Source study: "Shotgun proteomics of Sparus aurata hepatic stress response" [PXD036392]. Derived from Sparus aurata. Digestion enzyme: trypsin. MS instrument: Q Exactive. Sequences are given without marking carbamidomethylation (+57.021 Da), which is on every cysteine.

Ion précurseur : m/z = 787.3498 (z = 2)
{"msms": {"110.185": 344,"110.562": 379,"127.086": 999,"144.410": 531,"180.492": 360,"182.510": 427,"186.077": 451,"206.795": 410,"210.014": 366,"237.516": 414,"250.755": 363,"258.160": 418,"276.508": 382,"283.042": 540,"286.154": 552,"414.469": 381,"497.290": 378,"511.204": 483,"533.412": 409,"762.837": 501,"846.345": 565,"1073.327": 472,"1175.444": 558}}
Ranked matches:
#1 VWLDDVECSGHEK	probable
Mods: only the fixed ones; Molecular formula: C67H100N18O24S; Theoretical neutral mass: 1572.6879 Da; Explained intensity: 20%; Bond coverage: 3 of 12; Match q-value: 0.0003; Neutral mass: 1572.685 Da
Matched peaks:
- 258.16: a2+
- 286.15: b2+
- 846.35: y7+
- 1175.44: y10+